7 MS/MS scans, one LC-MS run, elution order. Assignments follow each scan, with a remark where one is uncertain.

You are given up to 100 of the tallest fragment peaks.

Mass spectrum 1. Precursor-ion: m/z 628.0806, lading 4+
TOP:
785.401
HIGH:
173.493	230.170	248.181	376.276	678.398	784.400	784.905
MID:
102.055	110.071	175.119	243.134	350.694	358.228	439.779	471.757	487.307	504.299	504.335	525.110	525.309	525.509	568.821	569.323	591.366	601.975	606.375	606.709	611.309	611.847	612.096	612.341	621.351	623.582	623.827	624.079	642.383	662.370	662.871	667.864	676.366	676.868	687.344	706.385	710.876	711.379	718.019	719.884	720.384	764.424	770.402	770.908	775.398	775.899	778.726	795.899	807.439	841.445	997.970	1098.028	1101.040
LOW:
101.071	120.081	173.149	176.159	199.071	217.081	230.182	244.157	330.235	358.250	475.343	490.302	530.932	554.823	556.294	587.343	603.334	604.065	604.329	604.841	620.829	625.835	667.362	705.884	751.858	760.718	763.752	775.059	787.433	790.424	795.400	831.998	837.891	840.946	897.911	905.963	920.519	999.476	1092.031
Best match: [TMT6plex]-QK[TMT6plex]YEESQSELESSQK[TMT6plex] with a sodium ion in place of a proton (+21.982 Da) (unlocalised)
ID confidence: 0.90
Close rivals: n/a
Peaks accounted for: [(101.071, "Q immonium"), (102.055, "E immonium"), (230.170, "tag ion"), (244.157, "y2-NH3²⁺"), (330.235, "a1"), (358.228, "b1"), (358.250, "b2²⁺"), (376.276, "y1"), (439.779, "b3²⁺"), (471.757, "y6²⁺"), (487.307, "y2-NH3"), (504.299, "b4²⁺"), (504.335, "y2"), (568.821, "b5²⁺"), (569.323, "b5²⁺ isotope"), (591.366, "y3"), (603.334, "b6-H2O²⁺"), (612.341, "b6²⁺"), (623.582, "p-H2O⁴⁺"), (623.827, "p-NH3⁴⁺"), (624.079, "p-NH3⁴⁺ isotope"), (667.362, "b7-H2O²⁺"), (667.864, "b7-H2O²⁺ isotope"), (676.366, "b7²⁺"), (676.868, "b7²⁺ isotope"), (678.398, "y4"), (687.344, "y10²⁺"), (710.876, "b8-H2O²⁺"), (719.884, "b8²⁺"), (720.384, "b8²⁺ isotope"), (751.858, "y11²⁺"), (775.398, "b9-H2O²⁺"), (775.899, "b9-H2O²⁺ isotope"), (784.400, "b9²⁺"), (784.905, "b9²⁺ isotope"), (785.401, "b9²⁺ 2nd isotope"), (840.946, "b10²⁺"), (897.911, "y13²⁺")]

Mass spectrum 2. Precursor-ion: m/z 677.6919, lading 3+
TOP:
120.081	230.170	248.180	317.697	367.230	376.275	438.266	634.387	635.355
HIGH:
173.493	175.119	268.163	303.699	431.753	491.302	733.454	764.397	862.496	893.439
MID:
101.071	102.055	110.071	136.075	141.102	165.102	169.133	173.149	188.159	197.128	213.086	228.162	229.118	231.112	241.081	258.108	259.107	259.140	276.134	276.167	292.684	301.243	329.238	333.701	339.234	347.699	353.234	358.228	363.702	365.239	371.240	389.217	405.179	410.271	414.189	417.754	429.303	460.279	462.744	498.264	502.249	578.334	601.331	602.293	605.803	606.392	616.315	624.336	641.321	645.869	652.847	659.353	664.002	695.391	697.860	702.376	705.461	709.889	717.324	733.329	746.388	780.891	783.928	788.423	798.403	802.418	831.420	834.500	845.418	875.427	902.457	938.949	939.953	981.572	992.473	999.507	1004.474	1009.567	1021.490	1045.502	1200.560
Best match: [TMT6plex]-HAPVVEFQEEGSDK[TMT6plex] isolated at M+1
ID confidence: 0.99
Close rivals: n/a
Formula: C84[13C]8H142N20[15N]2O29; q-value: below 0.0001
Peaks accounted for: [(101.071, "Q immonium"), (102.055, "E immonium"), (110.071, "H immonium"), (120.081, "F immonium"), (169.133, "int. PV-CO"), (197.128, "int. PV"), (229.118, "int. VE"), (230.170, "tag ion"), (258.108, "int. QE"), (268.163, "b3²⁺"), (276.134, "int. FQ"), (317.697, "b4²⁺"), (339.234, "a1"), (358.228, "b5-H2O²⁺"), (367.230, "b1"), (376.275, "y1"), (405.179, "int. EFQ"), (410.271, "a2"), (431.753, "b6²⁺"), (438.266, "b2"), (491.302, "y2"), (502.249, "y7-H2O²⁺"), (578.334, "y3"), (606.392, "a4"), (634.387, "b4"), (635.355, "y4"), (705.461, "a5"), (733.454, "b5"), (746.388, "y5-H2O"), (764.397, "y5"), (834.500, "a6"), (862.496, "b6"), (875.427, "y6-H2O"), (893.439, "y6"), (981.572, "a7"), (1004.474, "y7-NH3"), (1009.567, "b7"), (1021.490, "y7")]

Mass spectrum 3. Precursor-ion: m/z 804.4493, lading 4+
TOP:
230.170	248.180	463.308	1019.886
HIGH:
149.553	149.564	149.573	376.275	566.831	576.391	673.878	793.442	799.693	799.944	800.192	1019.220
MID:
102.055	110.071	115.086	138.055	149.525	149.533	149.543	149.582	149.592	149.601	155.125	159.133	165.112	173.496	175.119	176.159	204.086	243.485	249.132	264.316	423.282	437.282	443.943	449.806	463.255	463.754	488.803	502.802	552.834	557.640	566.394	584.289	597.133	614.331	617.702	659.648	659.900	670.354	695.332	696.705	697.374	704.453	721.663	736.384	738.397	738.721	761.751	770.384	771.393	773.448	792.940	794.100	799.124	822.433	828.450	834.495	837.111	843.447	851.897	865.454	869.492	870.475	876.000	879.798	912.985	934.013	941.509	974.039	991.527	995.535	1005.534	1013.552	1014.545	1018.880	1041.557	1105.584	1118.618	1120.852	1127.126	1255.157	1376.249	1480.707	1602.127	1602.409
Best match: [TMT6plex]-GK[TMT6plex]QTMQVDEHARPQTTLEQLSK[TMT6plex] isolated at M+2
ID confidence: 0.99
Close rivals: n/a
Formula: C129[13C]12H237N36[15N]3O43S; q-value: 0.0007
Peaks accounted for: [(102.055, "E immonium"), (110.071, "H immonium"), (230.170, "tag ion"), (376.275, "y1"), (437.282, "b4²⁺"), (463.308, "y2"), (502.802, "b5²⁺"), (566.831, "b6²⁺"), (576.391, "y3"), (673.878, "b8²⁺"), (704.453, "y4"), (738.397, "b9²⁺"), (794.100, "b17³⁺"), (799.693, "p-NH3⁴⁺"), (799.944, "p-NH3⁴⁺ isotope"), (800.192, "p-NH3⁴⁺ 2nd isotope"), (837.111, "b18³⁺"), (869.492, "y13²⁺"), (879.798, "b19³⁺"), (934.013, "y14²⁺"), (991.527, "y15²⁺"), (1255.157, "b18²⁺")]

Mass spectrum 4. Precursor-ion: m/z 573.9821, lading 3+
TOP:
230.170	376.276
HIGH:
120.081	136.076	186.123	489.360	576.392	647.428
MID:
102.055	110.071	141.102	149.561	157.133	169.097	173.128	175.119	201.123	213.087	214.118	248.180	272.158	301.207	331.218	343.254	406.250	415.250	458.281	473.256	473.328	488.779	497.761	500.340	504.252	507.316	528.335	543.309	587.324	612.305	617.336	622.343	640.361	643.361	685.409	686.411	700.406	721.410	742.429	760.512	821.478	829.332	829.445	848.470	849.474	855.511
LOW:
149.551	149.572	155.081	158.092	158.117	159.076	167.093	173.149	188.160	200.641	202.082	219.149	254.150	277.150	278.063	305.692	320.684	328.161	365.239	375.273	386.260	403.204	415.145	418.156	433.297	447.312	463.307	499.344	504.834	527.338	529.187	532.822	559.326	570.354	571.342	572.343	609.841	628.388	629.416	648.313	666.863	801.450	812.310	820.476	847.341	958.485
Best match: NVNSDTESILASLK[TMT6plex]
ID confidence: 0.99
Close rivals: n/a
Formula: C70[13C]4H127N18[15N]O27; Error: -0.5 ppm; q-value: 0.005
Peaks accounted for: [(102.055, "E immonium"), (186.123, "a2"), (214.118, "b2"), (230.170, "tag ion"), (254.150, "int. LAS-H2O"), (272.158, "int. LAS"), (328.161, "b3"), (376.276, "y1"), (418.156, "int. NSDT"), (489.360, "y2"), (576.392, "y3"), (629.416, "y4-H2O"), (647.428, "y4"), (760.512, "y5"), (829.332, "b8-H2O"), (847.341, "b8")]

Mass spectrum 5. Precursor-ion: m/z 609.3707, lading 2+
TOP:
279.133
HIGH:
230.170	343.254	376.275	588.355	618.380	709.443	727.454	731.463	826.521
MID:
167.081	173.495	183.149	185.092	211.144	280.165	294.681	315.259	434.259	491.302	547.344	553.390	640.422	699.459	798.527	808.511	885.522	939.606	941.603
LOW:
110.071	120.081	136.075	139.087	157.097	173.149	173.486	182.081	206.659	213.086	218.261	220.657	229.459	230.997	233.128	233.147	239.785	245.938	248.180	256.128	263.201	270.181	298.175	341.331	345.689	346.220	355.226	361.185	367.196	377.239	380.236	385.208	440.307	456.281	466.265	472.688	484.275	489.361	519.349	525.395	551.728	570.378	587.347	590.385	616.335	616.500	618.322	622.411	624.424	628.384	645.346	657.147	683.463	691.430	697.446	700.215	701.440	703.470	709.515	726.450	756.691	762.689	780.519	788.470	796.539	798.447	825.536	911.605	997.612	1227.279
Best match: [TMT6plex]-LPLSSVIPY
ID confidence: 0.99
Close rivals: n/a
Formula: C56[13C]4H97N10[15N]O15; Error: -0.1 ppm; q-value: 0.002
Peaks accounted for: [(136.075, "Y immonium"), (182.081, "y1"), (183.149, "int. PL-CO"), (211.144, "int. PL"), (230.170, "tag ion"), (279.133, "y2"), (280.165, "int. PLS-H2O"), (298.175, "int. PLS"), (315.259, "a1"), (343.254, "b1"), (385.208, "int. PLSS"), (440.307, "b2"), (484.275, "int. PLSSV"), (525.395, "a3"), (553.390, "b3"), (622.411, "b4-H2O"), (640.422, "b4"), (699.459, "a5"), (709.443, "b5-H2O"), (727.454, "b5"), (798.527, "a6"), (808.511, "b6-H2O"), (826.521, "b6"), (911.605, "a7"), (939.606, "b7")]

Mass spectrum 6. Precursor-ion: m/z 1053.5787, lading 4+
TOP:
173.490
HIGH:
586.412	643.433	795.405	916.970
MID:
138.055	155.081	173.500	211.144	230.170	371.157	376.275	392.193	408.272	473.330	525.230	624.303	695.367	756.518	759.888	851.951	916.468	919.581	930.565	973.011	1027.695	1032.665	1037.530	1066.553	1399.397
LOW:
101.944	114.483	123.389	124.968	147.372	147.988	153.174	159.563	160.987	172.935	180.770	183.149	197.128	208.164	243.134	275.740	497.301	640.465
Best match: [TMT6plex]-K[TMT6plex]LDDQSEDEALELEGPLITPGPGTDVLYIGPLK[TMT6plex] isolated at M+1
ID confidence: 0.90
Close rivals: n/a
Formula: C181[13C]12H312N39[15N]3O61; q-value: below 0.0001
Peaks accounted for: [(155.081, "int. GP"), (183.149, "int. PL-CO"), (211.144, "int. PL"), (230.170, "tag ion"), (243.134, "int. LE"), (371.157, "int. PGTD"), (376.275, "y1"), (408.272, "b3²⁺"), (525.230, "int. PGPGTD"), (586.412, "y3"), (643.433, "y4"), (695.367, "b8²⁺"), (756.518, "y5"), (759.888, "b9²⁺"), (795.405, "b10²⁺"), (851.951, "b11²⁺"), (916.468, "b12²⁺"), (916.970, "b12²⁺ isotope"), (919.581, "y6"), (930.565, "b4"), (973.011, "b13²⁺"), (1032.665, "y7"), (1037.530, "b14²⁺")]

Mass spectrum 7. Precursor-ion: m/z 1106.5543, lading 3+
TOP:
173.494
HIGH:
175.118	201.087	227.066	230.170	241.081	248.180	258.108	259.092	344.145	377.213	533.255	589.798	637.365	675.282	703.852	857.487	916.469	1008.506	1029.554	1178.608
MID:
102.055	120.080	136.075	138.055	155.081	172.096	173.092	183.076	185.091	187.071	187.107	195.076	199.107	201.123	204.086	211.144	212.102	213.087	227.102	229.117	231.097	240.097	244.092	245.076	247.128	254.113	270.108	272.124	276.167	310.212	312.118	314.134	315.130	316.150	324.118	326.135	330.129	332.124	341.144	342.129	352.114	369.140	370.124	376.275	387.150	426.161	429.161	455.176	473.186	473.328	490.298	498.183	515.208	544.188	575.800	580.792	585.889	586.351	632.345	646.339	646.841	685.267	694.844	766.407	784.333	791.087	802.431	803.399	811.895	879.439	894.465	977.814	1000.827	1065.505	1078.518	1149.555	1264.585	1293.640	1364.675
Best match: unidentified

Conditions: This one is from Sus scrofa domesticus. The sample: strain: Large White; material: myocardial tissue. The protease here was trypsin. Precursors were fragmented using HCD; instrument: Orbitrap Fusion.